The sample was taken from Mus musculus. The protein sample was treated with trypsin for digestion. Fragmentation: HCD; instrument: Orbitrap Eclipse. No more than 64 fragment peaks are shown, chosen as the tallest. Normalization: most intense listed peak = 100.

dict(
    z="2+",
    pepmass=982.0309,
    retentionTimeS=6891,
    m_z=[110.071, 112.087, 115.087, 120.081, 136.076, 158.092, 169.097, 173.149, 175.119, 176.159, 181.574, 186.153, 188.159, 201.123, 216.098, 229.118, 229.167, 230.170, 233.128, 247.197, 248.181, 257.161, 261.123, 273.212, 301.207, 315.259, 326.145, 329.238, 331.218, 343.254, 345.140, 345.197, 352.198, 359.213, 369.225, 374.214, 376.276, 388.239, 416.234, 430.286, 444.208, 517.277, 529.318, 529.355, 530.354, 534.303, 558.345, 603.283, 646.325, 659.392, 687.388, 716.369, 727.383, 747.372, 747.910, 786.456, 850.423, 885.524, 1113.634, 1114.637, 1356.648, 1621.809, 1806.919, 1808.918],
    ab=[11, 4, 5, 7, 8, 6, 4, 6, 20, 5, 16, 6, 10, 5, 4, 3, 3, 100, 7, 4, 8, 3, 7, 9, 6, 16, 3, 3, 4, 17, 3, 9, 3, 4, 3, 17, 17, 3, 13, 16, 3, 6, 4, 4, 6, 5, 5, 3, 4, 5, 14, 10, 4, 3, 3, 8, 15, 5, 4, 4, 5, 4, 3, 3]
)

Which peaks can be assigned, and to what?
175.119 y1 +R, 534.303 y4 +PYV, 850.423 y7 +VGC[Carbamidomethyl], 343.254 b1 +[TMT6plex]-L, 430.286 b2 +S, 558.345 b3 +Q, 687.388 b4 +E, 786.456 b5 +V, 885.524 b6 +V, 1113.634 b8 +LD, 158.092 y1-NH3, 257.161 y2-NH3, 517.277 y4-NH3, 315.259 a1, 530.354 a3, 659.392 a4, 345.140 int(SQE), 444.208 int(SQEV), 112.087 immonium R-NH3, 136.076 immonium Y, 230.170 intact tag, 1114.637 b8+i

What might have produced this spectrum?
[TMT6plex]-LSQEVVLDVGC[Carbamidomethyl]PYVR (prob. 0.99)

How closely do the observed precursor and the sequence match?
The theoretical value, m/z 982.0296, yields a relative error of +1.3 ppm.

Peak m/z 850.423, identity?
m/z 850.423 is y7: the last 7 residues (VGCPYVR), charge 1+.